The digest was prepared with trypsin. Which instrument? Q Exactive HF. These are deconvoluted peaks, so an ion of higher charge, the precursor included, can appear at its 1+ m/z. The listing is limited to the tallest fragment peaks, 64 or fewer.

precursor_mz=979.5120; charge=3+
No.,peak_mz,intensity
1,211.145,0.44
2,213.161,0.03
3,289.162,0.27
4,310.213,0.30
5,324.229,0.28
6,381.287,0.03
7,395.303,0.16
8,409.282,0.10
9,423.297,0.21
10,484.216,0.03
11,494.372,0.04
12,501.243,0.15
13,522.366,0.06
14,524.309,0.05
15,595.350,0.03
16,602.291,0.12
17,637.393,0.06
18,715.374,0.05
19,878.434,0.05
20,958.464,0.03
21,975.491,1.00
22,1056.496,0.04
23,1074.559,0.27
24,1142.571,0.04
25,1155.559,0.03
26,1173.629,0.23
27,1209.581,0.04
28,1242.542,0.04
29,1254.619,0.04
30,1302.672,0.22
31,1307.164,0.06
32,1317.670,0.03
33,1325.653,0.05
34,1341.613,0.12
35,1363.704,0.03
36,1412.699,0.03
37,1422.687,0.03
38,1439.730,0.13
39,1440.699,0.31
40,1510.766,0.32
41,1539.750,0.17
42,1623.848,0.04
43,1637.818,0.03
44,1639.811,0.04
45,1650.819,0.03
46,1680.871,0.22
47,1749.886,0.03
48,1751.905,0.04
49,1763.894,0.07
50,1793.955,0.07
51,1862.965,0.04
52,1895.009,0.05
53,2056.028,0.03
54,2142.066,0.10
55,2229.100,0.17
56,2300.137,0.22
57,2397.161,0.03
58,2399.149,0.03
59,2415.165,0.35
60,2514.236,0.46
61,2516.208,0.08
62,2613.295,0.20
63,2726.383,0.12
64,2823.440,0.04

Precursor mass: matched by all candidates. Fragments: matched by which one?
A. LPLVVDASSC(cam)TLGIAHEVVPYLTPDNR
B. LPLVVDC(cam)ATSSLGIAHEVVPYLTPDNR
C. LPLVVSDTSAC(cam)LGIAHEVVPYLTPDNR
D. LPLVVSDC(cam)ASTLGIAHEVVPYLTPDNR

A, i.e. LPLVVDASSC(cam)TLGIAHEVVPYLTPDNR.

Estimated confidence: high
Fragment matches: y8 = 975.491 | y23 = 2514.236 | b2 = 211.145 | y22 = 2415.165 | y13 = 1510.766 | int(PLV) = 310.213 | b3 = 324.229 | y2 = 289.162 | y9 = 1074.559 | y10 = 1173.629 | y21 = 2300.137 | y15 = 1680.871 | y11 = 1302.672 | b4 = 423.297 | y24 = 2613.295 | y20 = 2229.100 | a4 = 395.303 | y4 = 501.243 | y12 = 1439.730 | y5 = 602.291 | y25 = 2726.383 | y19 = 2142.066 | int(PLVV) = 409.282 | y16 = 1793.955 | b17 = 1763.894 | y24++ = 1307.164 | b6 = 637.393 | b5 = 522.366 | y17 = 1895.009 | int(PLVVD) = 524.309 | y6 = 715.374 | y7 = 878.434 | y14 = 1623.848 | y26 = 2823.440 | a5 = 494.372 | b18 = 1862.965 | y8-NH3 = 958.464 | y25++ = 1363.704 | y4-NH3 = 484.216 | y22-H2O = 2397.161 | int(PLVVDA) = 595.350 | int(LV) = 213.161